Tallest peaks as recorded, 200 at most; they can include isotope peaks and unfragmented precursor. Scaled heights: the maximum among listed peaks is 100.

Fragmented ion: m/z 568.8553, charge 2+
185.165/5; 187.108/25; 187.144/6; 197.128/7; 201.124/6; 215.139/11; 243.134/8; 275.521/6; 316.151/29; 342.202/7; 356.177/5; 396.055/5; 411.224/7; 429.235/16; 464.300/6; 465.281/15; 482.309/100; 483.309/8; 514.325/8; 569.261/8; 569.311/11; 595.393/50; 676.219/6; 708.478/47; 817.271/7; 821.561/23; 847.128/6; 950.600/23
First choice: SVELLIPPLR, 99%
PTMs: none; Theoretical neutral mass: 1135.6965 Da; Mass error: -0.4 ppm; Cleavages seen: 5 of 9; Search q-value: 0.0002; Taxon: Chlorobaculum tepidum; Observed mass: 1135.696 Da
Annotation:
* 482.309 = y4
* 595.393 = y5
* 708.478 = y6
* 821.561 = y7
* 950.600 = y8
* 187.108 = b2
* 316.151 = b3
* 429.235 = b4
* 464.300 = y4-H2O
* 465.281 = y4-NH3
* 411.224 = b4-H2O
* 215.139 = int EL-CO
* 243.134 = int EL
* 342.202 = int VEL
* 483.309 = y4 isotope

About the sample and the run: The sample was sourced from Chlorobaculum tepidum TLS. Digestion of the proteins employed trypsin. Fragmentation mode: HCD.